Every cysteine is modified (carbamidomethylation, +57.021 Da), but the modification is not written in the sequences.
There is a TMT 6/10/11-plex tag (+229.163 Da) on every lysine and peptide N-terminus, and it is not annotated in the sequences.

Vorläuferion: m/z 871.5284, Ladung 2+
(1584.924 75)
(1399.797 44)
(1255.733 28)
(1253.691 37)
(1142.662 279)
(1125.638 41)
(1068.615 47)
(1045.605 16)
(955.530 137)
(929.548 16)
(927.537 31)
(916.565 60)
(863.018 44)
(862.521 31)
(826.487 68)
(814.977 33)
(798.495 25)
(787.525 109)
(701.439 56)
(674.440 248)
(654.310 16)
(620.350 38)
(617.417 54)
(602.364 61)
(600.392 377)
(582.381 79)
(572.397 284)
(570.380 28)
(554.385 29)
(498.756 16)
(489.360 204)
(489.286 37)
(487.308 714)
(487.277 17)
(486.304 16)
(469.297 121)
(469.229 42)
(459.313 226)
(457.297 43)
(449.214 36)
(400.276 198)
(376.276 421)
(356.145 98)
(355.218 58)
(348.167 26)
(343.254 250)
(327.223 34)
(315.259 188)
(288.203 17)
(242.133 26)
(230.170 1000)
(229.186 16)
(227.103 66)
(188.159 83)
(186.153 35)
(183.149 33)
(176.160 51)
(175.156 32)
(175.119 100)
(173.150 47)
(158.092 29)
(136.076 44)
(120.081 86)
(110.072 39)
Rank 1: LGSLPEEIGQLK
Estimated probability: 0.99
Theoretical neutral mass: 1741.0391 Da
Error: +1.8 ppm
Explained intensity: 81%
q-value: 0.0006
Source protein: Leucine-rich repeat and calponin homology domain-containing protein 1 (Lrch1, P62046)
Protein positions: 167-178
Fragment annotation:
ion	m/z
y1	376.28
y2	489.36
y3	617.42
y4	674.44
y5	787.53
y6	916.57
y7	1045.61
y8	1142.66
y11	1399.80
b1	343.25
b2	400.28
b3	487.31
b4	600.39
b6	826.49
b7	955.53
b8	1068.62
b9	1125.64
b10	1253.69
b3-H2O	469.30
b4-H2O	582.38
a1	315.26
a3	459.31
a4	572.40
a6	798.50
a7	927.54
precursor-H2O^2+	862.52
precursor-NH3^2+	863.02
PE internal	227.10
PEE internal	356.15
LPEE internal	469.23
PEEIGQ internal	654.31
tag ion	230.17

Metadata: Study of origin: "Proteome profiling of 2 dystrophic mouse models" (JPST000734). The origin of the sample is Mus musculus. Experimental condition: strain: C57BL/6 background; material: tibialis anterior muscle; health: mixed: healthy and Duchenne muscular dystrophy models; multiplexed genotypes: wild type, mdx, mdx52 (3 mice each); fraction: IEF fraction 53. Digestion protease: trypsin. Tandem mass spectra were obtained on Q Exactive by means of HCD fragmentation.